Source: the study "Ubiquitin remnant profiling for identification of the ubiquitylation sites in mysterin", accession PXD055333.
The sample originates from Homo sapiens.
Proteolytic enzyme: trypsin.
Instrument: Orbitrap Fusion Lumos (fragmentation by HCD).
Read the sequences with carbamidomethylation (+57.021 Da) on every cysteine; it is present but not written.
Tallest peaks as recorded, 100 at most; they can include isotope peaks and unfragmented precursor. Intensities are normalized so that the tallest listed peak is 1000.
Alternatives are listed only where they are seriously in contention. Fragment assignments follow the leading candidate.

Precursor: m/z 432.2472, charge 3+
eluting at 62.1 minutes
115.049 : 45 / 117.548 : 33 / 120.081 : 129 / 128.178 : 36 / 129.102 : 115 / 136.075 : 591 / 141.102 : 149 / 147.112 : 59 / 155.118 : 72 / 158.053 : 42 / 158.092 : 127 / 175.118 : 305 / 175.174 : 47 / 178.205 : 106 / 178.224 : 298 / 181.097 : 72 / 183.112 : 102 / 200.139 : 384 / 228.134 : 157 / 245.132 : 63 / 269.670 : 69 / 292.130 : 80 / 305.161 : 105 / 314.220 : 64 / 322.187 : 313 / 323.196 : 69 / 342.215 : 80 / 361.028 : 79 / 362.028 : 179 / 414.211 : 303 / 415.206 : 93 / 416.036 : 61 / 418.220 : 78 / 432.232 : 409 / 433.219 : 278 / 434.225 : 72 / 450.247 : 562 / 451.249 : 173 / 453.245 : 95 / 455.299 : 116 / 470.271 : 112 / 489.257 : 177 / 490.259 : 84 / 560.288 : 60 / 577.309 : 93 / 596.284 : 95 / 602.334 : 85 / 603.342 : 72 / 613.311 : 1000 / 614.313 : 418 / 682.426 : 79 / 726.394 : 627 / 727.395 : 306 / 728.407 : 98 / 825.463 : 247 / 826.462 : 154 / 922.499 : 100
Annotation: 175.118 [y1 +R] | 322.187 [y2 +F] | 450.247 [y3 +Q] | 613.311 [y4 +Y] | 726.394 [y5 +L] | 825.463 [y6 +V] | 228.134 [b2 +NL] | 470.271 [b3 +K(+114.04)] | 682.426 [b5 +VL] | 158.092 [y1-NH3] | 305.161 [y2-NH3] | 596.284 [y4-NH3] | 453.245 [b3-NH3] | 200.139 [a2] | 292.130 [internal-YQ] | 314.220 [internal-K(+114.04)V-CO] | 342.215 [internal-K(+114.04)V] | 455.299 [internal-LK(+114.04)V] | 120.081 [imm(F)] | 136.075 [imm(Y)] | 451.249 [y3 13C] | 614.313 [y4 13C] | 727.395 [y5 13C] | 826.462 [y6 13C]
Candidates: {"NLK(+114.04)VLYQFR": "near certain, 99%"}
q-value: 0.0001 | Protein match: DnaJ homolog subfamily C member 11 (DNAJC11, Q9NVH1) | Protein positions: 524-532 | Species: Homo sapiens | Measured neutral mass: 1293.720 Da | Order taken from the database: N1-L2